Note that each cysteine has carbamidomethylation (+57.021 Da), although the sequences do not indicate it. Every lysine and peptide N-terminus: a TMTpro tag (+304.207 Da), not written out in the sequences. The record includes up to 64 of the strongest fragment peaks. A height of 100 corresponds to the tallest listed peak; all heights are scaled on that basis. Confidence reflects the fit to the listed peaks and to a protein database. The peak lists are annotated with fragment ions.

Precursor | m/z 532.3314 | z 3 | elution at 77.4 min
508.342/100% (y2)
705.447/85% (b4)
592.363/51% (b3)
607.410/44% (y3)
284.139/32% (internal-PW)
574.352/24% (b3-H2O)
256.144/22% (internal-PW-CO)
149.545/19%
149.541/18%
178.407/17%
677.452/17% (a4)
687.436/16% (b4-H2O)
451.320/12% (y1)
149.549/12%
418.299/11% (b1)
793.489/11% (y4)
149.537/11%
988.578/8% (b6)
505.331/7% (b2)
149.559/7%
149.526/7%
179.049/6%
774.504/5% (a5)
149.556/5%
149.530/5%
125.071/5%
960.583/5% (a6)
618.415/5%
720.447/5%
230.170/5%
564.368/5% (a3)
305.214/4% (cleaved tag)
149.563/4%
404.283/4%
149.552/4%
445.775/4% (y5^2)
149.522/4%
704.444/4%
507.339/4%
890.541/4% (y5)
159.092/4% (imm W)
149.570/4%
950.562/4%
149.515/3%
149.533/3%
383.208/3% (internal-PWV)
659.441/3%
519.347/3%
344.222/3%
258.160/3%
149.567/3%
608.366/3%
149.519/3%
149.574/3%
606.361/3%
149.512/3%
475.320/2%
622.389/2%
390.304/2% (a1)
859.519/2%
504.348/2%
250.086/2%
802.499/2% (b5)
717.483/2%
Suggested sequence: LSSLPWVGK
Probability: 99%
Close rivals: -
Modified residues: only the fixed ones; Elemental formula: C63[13C]14H125N13[15N]4O18; Error: -1.0 ppm; Intensity explained: 70%; Cleavages seen: 8 of 8; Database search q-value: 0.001; Protein: Nuclear cap-binding protein subunit 1 (NCBP1, Q09161); Neutral mass: 1593.972 Da; Order not fixed by the main ion series: none

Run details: Organism(s): Homo sapiens. Conditions of this sample: strain: HCT116; material: cell lysate; extract: soluble fraction after 48-58 °C heat gradient; multiplexed treatments: water control, O-acetyl-ADP-ribose, ADP-ribose, nicotinamide, NAD, AMP (1 mM each). The digest was prepared with trypsin. The instrument was Orbitrap Fusion Lumos, and the fragmentation method was HCD.